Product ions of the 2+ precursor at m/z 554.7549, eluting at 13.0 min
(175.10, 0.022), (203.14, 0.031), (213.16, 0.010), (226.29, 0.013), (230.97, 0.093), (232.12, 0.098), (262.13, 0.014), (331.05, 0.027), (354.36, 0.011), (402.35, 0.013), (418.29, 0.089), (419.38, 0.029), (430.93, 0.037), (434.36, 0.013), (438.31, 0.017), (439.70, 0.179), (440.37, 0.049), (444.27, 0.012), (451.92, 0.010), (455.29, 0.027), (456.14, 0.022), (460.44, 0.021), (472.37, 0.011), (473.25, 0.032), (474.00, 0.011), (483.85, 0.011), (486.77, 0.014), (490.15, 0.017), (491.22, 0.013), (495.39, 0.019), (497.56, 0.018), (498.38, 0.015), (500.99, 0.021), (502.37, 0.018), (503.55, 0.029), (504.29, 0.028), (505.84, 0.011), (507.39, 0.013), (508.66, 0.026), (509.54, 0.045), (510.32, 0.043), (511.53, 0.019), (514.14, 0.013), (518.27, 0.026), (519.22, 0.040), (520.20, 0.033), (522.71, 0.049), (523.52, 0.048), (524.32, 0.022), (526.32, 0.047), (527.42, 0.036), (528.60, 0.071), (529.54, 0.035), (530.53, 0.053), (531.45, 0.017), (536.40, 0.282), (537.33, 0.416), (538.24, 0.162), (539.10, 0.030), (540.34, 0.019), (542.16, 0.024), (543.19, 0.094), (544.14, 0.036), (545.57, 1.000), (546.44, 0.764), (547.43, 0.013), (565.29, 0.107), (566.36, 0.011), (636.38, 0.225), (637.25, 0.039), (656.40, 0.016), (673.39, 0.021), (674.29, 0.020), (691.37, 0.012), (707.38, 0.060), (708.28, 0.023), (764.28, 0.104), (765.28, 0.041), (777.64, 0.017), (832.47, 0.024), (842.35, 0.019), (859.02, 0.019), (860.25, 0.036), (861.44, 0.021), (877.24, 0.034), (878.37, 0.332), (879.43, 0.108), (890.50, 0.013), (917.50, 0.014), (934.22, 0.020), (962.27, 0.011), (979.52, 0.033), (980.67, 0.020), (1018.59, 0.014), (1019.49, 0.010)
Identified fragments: 175.10 y1; 232.12 y2; 418.29 y4; 565.29 y5; 636.38 y6; 707.38 y7; 764.28 y8; 878.37 y9; 439.70 y9++; 504.29 y10++; 230.97 b2; 473.25 b5; 526.32 b6-H2O; 860.25 b9-NH3; 203.14 a2; 545.57 parent-H2O++; 419.38 y4 isotope; 566.36 y5 isotope; 637.25 y6 isotope; 708.28 y7 isotope; 765.28 y8 isotope; 879.43 y9 isotope
Peptide candidates: {"TQ(deam)NGAAM(ox)SVGR": "95%"}
Error: -2.4 ppm; Explained intensity: 45%; Cleavages seen: 9 of 10; Measured neutral mass: 1107.495 Da; Residues whose order the peaks leave open: S8-V9

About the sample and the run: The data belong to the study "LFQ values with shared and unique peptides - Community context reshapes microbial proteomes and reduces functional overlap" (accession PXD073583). Conditions of this sample: medium: YCFA medium. Proteolysis was carried out with trypsin. Fragmentation method: CID. The fragment scans are low resolution (about ±0.5 m/z).